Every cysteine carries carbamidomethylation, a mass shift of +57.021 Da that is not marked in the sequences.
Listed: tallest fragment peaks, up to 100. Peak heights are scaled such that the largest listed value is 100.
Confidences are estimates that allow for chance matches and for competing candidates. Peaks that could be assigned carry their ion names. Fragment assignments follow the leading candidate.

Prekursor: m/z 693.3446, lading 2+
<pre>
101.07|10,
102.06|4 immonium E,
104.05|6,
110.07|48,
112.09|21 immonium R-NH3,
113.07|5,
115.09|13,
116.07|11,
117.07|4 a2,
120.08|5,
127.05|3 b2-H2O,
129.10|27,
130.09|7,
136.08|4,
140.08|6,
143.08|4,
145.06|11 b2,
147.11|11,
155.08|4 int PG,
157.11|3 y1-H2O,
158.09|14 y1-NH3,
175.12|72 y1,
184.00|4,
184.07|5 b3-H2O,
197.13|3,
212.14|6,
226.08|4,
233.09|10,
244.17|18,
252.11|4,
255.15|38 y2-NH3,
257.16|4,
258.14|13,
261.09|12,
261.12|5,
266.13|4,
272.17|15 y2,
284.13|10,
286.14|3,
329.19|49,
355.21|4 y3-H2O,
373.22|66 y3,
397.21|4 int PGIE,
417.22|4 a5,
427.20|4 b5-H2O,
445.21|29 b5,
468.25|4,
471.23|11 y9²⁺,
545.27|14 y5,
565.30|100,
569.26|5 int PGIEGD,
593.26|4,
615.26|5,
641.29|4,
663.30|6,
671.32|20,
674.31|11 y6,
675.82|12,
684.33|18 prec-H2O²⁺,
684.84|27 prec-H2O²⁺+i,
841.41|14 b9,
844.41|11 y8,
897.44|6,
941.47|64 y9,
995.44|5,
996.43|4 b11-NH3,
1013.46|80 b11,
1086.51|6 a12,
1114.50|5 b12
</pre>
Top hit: GSGSRPGIEGDTPR (prob. 99%)
Monoisotopic mass: 1384.6695 Da | Error: +3.7 ppm | Backbone bonds with an ion: 8 of 13 | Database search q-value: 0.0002 | Observed mass: 1384.675 Da

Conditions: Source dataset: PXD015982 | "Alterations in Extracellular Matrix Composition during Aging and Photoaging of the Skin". Derived from Homo sapiens. enzyme=trypsin. The instrument used was LTQ Orbitrap Velos.